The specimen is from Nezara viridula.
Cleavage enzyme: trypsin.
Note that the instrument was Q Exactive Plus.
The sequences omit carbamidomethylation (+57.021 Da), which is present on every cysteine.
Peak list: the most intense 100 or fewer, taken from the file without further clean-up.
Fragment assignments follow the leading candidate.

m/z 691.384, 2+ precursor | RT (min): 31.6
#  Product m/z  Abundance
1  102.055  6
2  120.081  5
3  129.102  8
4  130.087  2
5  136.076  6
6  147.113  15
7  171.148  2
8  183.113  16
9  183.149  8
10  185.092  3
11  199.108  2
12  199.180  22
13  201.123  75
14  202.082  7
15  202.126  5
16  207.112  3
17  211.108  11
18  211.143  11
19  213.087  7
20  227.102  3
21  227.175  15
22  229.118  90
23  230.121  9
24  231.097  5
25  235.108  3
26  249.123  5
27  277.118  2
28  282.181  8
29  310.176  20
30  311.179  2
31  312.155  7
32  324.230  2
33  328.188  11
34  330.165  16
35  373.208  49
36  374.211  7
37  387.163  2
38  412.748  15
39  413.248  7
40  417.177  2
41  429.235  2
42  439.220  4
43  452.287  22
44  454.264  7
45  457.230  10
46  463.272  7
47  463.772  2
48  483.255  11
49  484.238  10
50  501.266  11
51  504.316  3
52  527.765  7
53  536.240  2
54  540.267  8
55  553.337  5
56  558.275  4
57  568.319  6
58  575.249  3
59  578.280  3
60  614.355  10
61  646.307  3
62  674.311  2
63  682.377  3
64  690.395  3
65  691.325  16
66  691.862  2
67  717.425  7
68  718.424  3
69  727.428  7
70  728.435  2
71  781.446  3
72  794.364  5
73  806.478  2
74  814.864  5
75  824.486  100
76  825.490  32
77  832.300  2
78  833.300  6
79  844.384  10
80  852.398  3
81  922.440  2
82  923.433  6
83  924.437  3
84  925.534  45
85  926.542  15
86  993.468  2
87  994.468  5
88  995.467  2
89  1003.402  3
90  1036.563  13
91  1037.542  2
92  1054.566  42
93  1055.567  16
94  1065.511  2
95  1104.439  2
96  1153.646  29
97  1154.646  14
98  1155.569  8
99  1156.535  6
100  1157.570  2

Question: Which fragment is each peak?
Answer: y7 at 824.486; b2 at 229.118; a2 at 201.123; y3 at 373.208; y8 at 925.534; y7 iso1 at 825.490; y10 at 1153.646; internal-LL-CO at 199.180; internal-PLLQ at 452.287; b3-H2O at 310.176; internal-VET at 330.165; y1 at 147.113; y7^2 at 412.748; y8 iso1 at 926.542; internal-LL at 227.175; y10 iso1 at 1154.646; y9-H2O at 1036.563; y4-H2O at 483.255; b3 at 328.188; y4 at 501.266; b2-H2O at 211.108; internal-PL at 211.143; b4 at 457.230; y4-NH3 at 484.238; y5 at 614.355; b2 iso1 at 230.121; internal-PL-CO at 183.149; y1-H2O at 129.102; b5-H2O at 540.267; y8-H2O^2 at 454.264; internal-ET-H2O at 213.087; y8^2 at 463.272; y3 iso1 at 374.211; y6 at 727.428; internal-VET-H2O at 312.155; y7^2 iso1 at 413.248; a1 at 102.055; y10-H2O^2 at 568.319; internal-ET at 231.097; a2 iso1 at 202.126; b4-H2O at 439.220; b5 at 558.275; internal-PE at 227.102; p-H2O^2 at 682.377; internal-TP at 199.108; y8^2 iso1 at 463.772; b3-H2O iso1 at 311.179; internal-PLL at 324.230; y1-NH3 at 130.087; y7-H2O at 806.478; y9-NH3 at 1037.542; a4 at 429.235; y6 iso1 at 728.435

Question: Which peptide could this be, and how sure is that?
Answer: EVVETPLLQPEK [secure]
Another precursor seems to contribute: NSNAAAMAIEEMK, charge 2, m/z 690.32; its peaks: b2 at 202.082; b4 at 387.163; y4 at 536.240; y8 at 922.440; y9 at 993.468